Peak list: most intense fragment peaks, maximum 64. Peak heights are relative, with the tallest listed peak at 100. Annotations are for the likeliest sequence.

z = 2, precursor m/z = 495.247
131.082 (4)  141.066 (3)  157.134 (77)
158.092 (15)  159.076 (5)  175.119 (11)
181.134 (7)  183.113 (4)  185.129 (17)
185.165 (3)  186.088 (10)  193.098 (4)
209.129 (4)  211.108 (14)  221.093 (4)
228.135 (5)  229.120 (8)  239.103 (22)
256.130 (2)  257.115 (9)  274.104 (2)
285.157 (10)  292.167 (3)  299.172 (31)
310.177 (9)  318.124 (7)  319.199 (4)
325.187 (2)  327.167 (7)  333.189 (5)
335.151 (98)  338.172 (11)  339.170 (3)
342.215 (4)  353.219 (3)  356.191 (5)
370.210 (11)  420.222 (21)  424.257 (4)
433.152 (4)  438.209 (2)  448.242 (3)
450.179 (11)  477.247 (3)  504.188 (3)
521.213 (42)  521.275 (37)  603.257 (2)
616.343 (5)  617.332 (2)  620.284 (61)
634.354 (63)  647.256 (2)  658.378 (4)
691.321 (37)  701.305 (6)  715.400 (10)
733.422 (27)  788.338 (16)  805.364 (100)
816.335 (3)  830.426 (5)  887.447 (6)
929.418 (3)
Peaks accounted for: 805.364 y7, 335.151 y2, 157.134 a2, 620.284 y5, 521.213 y4, 691.321 y6, 299.172 b3, 185.129 b2, 788.338 y7-NH3, 158.092 y1-NH3, 370.210 b4, 450.179 y3, 175.119 y1, 186.088 internal NA, 285.157 internal NAV, 318.124 y2-NH3, 356.191 internal NAVA, 228.135 internal IN, 433.152 y3-NH3, 342.215 a4, 504.188 y4-NH3, 603.257 y5-NH3
Sequences that fit:
- AINAVADC[Carbamidomethyl]R [0.99]
Modifications: carbamidomethylation on C8; Chemical formula: C39H68N14O14S; Monoisotopic mass: 988.4760 Da; Matched intensity: 62%; Backbone bonds with an ion: 7 of 8; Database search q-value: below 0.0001; Taxon: Mycobacterium tuberculosis; Stretches of unproven order: A1-I2
Likely co-fragmented peptide: TGDGPLEATK (2+, m/z 494.75): 159.076 b2, 274.104 b3, 319.199 y3, 448.242 y4, 658.378 y6, 715.400 y7, 830.426 y8, 887.447 y9

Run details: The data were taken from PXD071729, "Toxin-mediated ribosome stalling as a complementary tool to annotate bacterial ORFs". The material is from Mycobacterium tuberculosis H37Rv. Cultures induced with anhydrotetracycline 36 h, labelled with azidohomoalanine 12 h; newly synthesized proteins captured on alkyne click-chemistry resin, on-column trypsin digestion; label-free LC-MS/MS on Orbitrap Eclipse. Proteolysis was carried out with trypsin. The experiment used Orbitrap Eclipse as its mass spectrometer.